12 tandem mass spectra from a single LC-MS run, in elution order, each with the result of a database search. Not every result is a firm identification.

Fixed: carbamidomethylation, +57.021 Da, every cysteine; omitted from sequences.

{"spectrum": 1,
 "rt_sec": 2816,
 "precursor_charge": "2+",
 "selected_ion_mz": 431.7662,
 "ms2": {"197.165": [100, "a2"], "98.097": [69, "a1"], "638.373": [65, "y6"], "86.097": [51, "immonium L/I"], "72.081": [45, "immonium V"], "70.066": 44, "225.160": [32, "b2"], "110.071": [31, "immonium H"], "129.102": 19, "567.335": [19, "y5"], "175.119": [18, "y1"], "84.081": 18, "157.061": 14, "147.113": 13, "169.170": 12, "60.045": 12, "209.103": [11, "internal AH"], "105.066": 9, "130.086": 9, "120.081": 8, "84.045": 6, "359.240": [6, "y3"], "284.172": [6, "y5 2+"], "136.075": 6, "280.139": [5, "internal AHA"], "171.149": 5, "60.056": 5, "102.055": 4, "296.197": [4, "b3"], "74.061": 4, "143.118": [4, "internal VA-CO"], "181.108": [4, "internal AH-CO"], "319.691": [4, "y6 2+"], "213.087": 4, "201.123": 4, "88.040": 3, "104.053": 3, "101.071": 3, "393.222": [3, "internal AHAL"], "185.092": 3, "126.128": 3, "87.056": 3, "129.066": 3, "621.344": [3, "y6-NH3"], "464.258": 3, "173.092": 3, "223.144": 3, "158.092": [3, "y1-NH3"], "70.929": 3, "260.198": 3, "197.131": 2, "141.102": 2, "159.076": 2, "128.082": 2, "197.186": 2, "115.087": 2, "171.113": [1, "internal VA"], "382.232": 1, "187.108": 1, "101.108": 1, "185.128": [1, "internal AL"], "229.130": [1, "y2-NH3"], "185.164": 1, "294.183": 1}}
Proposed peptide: [Delta:H(2)C(2)]-VVAHALAR
P(correct): 45%
Alternative assignments: another sequence or form 55%

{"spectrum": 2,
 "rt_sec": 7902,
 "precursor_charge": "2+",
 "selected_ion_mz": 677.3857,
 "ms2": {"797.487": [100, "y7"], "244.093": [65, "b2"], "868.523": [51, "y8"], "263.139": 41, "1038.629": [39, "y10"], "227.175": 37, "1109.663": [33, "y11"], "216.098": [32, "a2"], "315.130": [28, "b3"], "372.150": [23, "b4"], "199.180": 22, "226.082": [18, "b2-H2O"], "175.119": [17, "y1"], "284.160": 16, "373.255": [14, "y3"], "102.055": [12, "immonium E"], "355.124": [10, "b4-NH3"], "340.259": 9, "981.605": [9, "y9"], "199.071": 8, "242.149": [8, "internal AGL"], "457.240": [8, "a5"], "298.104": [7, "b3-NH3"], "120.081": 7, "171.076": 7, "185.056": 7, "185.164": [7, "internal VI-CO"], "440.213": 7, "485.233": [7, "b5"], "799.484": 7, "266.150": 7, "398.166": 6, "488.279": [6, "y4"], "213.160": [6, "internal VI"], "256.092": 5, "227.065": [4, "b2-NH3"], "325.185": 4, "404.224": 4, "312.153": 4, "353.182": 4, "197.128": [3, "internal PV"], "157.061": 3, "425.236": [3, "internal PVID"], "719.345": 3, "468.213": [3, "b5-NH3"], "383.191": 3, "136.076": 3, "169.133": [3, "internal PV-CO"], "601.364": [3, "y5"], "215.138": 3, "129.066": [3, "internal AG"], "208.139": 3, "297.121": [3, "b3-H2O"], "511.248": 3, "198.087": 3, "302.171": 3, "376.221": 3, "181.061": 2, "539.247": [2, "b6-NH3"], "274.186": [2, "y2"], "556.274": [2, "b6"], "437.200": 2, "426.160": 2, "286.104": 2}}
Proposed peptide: NEAGLAPVIDVVR selected as M+1
P(correct): 99%
Alternative assignments: none found

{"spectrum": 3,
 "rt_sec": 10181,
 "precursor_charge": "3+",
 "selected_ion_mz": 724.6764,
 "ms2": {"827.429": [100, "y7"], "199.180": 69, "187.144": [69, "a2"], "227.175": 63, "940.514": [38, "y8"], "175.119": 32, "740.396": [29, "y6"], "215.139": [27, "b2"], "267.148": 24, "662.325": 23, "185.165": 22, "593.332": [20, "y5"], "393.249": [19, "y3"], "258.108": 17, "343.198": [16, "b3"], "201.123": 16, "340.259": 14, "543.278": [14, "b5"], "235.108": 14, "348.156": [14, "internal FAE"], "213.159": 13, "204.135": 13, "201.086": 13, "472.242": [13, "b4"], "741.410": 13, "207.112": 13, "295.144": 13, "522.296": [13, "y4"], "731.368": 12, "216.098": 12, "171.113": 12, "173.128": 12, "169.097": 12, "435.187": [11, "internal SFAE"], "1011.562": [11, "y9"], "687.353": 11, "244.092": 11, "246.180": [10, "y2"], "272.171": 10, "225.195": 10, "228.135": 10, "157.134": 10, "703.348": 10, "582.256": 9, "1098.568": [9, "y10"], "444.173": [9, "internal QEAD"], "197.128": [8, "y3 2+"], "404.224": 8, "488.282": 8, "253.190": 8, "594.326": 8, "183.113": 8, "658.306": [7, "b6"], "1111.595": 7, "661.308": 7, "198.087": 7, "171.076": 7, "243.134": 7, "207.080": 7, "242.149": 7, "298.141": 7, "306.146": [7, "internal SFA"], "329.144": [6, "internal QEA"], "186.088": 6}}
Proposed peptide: TIQEADQDGDSAISFAEFVK selected as M+1
P(correct): 98%
Alternative assignments: none found

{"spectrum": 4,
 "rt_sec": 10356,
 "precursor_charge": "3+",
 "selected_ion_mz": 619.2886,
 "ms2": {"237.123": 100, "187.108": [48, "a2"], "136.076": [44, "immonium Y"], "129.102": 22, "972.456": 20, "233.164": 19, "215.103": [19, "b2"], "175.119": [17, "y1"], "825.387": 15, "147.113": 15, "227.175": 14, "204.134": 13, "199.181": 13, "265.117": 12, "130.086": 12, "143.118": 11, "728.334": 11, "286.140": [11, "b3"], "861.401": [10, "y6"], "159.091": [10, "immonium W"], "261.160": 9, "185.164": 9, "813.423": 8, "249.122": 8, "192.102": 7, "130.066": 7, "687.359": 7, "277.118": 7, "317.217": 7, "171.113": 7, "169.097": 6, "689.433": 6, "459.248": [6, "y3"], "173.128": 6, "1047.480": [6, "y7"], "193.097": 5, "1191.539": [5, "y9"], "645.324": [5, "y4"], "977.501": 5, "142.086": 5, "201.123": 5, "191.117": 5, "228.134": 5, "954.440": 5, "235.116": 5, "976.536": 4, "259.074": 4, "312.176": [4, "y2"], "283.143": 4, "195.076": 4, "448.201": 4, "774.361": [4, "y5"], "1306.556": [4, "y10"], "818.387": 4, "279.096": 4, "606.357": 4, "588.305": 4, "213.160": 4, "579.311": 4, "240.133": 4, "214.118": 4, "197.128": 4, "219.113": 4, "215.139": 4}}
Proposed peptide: DVAVYDGSWSEWFHR selected as M+2
P(correct): 90%
Alternative assignments: none found

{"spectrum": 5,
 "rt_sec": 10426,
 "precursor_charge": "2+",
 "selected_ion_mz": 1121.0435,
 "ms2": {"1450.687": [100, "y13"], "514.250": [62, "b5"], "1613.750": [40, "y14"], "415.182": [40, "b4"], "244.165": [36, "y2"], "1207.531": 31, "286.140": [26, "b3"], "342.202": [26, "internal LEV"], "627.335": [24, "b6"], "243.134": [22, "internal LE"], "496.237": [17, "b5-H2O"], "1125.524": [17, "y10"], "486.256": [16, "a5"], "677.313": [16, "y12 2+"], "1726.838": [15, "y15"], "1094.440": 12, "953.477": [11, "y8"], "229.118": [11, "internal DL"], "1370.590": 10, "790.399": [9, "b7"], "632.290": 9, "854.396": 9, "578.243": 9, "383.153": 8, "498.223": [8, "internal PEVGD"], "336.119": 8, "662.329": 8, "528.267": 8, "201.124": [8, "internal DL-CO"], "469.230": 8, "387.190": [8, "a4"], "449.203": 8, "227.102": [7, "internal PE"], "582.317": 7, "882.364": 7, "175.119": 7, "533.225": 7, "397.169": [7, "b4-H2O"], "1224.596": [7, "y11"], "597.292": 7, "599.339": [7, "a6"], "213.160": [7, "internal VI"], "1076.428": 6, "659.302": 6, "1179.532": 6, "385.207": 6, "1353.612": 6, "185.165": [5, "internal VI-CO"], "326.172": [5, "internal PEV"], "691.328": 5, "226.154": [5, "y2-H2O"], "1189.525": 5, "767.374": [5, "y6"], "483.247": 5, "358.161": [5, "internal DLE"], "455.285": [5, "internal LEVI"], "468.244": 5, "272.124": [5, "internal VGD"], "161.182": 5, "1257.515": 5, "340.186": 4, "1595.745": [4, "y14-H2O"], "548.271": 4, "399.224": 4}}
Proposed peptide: GDLEVIYPEVGDVSCSYIPK selected as M+1
P(correct): 99%
Alternative assignments: none found

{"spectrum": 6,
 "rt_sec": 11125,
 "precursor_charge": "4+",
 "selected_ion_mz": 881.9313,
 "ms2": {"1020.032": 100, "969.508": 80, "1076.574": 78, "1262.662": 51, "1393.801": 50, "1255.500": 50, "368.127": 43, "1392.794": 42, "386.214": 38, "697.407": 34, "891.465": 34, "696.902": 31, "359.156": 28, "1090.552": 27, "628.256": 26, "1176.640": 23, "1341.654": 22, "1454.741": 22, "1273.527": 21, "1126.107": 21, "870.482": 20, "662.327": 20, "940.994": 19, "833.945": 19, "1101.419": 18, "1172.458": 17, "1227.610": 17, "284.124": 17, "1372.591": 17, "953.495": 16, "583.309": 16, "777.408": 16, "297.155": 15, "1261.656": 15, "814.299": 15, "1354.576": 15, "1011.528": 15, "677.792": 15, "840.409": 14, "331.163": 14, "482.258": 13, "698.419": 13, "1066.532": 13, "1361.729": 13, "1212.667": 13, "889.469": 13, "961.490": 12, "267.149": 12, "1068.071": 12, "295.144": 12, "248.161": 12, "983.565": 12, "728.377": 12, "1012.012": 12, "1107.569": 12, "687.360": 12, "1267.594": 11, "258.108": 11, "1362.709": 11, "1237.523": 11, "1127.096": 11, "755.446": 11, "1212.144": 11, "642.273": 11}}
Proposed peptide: no confident match

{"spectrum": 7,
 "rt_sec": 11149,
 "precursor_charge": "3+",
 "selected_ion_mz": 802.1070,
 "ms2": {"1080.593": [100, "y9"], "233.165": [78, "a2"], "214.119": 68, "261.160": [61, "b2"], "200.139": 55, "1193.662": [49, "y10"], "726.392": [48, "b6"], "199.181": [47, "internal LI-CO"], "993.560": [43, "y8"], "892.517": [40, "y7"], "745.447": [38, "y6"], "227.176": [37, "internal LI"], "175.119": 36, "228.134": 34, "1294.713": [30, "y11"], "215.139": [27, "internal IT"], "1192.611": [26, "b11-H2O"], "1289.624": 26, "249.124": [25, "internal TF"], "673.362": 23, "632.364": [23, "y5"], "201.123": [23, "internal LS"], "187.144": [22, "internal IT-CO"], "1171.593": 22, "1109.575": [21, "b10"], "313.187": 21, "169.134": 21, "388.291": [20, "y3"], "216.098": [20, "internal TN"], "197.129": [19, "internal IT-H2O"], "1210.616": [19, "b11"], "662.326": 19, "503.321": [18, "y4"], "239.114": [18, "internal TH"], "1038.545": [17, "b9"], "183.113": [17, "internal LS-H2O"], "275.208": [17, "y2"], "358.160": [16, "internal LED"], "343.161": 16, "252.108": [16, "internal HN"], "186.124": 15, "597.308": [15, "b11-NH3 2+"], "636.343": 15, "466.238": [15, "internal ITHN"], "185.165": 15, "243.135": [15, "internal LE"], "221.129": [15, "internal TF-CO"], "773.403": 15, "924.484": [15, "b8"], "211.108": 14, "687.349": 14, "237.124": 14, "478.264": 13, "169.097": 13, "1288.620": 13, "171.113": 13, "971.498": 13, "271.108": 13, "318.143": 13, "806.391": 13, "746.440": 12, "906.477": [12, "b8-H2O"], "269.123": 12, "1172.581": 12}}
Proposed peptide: FLITHNPTNATLSTFLEDLKK selected as M+1
P(correct): 99%
Alternative assignments: none found

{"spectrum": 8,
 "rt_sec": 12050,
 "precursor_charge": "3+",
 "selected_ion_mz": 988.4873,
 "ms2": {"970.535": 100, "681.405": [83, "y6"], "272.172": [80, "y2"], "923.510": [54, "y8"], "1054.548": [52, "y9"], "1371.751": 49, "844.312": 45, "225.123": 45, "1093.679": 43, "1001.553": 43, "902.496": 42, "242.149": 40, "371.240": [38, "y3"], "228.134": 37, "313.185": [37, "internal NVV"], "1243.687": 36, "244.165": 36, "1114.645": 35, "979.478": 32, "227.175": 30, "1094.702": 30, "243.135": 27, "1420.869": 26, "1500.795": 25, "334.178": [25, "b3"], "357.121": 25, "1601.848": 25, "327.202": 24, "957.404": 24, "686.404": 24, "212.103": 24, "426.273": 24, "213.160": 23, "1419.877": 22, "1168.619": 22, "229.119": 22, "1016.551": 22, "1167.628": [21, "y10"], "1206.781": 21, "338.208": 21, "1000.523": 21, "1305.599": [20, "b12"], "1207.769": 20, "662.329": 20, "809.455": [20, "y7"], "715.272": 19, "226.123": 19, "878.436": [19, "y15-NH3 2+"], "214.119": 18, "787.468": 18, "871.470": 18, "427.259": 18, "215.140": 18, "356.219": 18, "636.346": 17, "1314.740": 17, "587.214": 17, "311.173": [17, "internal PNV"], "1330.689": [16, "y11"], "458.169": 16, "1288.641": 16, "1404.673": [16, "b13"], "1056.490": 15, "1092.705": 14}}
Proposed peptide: AVYLGELSNDQDVVEYIMNQPNVVPR selected as M+1
P(correct): 85%
Alternative assignments: another sequence or form 15%

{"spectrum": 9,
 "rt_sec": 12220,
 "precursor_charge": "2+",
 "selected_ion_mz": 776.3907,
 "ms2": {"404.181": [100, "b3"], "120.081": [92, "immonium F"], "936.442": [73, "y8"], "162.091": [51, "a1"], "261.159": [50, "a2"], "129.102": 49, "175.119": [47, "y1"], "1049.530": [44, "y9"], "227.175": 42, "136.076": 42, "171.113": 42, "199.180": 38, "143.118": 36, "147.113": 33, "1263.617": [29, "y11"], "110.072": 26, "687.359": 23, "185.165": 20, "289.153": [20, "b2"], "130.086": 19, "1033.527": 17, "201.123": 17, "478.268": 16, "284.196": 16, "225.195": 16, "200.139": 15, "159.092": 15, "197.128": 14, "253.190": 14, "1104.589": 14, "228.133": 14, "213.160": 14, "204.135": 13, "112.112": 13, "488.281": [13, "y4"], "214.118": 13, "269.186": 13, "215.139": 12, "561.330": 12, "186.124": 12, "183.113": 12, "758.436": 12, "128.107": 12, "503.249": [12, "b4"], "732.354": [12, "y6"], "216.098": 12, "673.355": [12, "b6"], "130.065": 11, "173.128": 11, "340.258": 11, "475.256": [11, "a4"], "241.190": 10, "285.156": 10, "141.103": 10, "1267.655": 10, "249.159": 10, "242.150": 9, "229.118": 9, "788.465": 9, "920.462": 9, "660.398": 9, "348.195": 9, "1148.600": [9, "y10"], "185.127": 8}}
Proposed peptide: [Acetyl]-FVDVLGFEDEALR
P(correct): 80%
Alternative assignments: another sequence or form 20%

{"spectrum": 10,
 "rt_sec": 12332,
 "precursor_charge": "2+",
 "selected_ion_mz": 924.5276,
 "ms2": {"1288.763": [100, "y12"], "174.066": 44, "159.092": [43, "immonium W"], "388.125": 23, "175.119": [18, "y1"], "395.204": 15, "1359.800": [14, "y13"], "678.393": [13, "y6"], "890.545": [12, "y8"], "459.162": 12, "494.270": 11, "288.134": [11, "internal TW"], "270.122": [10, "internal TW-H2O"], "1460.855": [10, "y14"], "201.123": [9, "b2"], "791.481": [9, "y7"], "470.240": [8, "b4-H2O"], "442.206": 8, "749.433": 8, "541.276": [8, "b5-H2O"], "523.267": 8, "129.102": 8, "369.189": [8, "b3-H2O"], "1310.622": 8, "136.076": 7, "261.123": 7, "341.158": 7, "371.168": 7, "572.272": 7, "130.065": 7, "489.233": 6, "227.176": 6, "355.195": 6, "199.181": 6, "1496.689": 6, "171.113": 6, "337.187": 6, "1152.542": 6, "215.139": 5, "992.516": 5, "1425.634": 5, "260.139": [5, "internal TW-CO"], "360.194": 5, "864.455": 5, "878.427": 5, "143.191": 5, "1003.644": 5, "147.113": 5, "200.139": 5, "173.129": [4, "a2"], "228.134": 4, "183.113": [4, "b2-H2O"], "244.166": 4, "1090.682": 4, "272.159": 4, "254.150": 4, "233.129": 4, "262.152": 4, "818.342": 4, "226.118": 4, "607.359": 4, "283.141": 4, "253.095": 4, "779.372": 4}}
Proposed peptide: VTWTAPTSIVLSGFLVR selected as M+1
P(correct): 99%
Alternative assignments: none found

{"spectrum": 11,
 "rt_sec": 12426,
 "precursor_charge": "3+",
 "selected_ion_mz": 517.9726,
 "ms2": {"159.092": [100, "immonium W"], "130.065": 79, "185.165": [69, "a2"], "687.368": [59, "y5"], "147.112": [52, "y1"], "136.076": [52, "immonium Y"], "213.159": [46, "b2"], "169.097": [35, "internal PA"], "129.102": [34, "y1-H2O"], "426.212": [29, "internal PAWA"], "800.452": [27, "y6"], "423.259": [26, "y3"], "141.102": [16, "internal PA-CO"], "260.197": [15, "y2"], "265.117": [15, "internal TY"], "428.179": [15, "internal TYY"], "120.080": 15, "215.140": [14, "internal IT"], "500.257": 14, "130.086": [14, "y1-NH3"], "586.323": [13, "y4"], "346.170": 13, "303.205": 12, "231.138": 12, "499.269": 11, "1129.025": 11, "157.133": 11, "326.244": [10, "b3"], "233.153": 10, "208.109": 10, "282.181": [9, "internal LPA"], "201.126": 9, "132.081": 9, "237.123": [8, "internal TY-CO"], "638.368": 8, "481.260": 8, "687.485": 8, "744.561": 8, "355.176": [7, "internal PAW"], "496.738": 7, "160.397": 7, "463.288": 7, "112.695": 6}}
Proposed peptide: VLLPAWAITYYLK selected as M+1
P(correct): 99%
Alternative assignments: none found

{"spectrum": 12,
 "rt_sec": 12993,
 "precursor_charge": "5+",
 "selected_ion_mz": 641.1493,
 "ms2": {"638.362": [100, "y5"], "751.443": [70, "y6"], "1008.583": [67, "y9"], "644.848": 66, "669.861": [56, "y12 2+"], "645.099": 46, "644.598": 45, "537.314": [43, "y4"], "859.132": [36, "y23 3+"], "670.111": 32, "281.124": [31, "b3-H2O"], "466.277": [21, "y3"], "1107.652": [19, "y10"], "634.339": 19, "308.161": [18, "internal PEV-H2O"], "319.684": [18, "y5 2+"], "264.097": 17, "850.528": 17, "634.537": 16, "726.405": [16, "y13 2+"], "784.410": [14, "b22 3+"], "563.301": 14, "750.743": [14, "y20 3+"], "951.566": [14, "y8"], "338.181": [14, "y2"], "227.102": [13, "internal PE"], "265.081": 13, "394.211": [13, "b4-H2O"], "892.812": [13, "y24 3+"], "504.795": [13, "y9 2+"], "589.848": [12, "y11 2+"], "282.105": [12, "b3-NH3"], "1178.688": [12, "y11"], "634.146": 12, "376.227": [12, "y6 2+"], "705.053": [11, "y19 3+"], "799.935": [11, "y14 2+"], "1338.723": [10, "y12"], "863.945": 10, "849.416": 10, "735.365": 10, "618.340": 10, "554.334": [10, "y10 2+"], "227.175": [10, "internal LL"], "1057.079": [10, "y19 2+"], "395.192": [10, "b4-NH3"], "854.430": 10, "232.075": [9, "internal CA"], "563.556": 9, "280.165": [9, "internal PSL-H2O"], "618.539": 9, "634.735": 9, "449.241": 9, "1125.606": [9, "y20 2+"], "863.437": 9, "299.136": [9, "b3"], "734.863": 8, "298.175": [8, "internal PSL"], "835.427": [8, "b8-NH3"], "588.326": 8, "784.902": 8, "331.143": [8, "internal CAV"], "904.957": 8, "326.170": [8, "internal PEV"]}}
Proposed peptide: NPSLLTPEVHASLDKFLCAVGTVLTAKYR selected as M+1
P(correct): 99%
Alternative assignments: none found

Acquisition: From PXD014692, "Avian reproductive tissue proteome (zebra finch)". The sample was taken from Taeniopygia guttata. enzyme=trypsin. Mass spectrometer: Q Exactive. Fragmentation method: HCD.